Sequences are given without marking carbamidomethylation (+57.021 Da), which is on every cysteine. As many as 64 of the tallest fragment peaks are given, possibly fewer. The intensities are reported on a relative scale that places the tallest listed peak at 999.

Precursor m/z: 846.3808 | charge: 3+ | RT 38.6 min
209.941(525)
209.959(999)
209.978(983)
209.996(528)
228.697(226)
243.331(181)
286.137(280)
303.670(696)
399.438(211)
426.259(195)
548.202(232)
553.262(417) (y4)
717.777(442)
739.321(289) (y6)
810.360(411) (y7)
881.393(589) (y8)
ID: NAM[+15.9949]SQQIGLYEGYNAAAGEDYQK
Reliability: 60%
Other possibilities: none

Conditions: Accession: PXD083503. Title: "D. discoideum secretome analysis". Species: Dictyostelium discoideum. The study asks which proteins starved Dictyostelium discoideum amoebae secrete, to list candidate bacteriolytic effectors acting against Pseudomonas aeruginosa. Secreted proteins from a cell-free supernatant of starved cells were identified by LC-MS/MS in a single run. The proteins underwent trypsin digestion. Mass spectrometer: Q Exactive.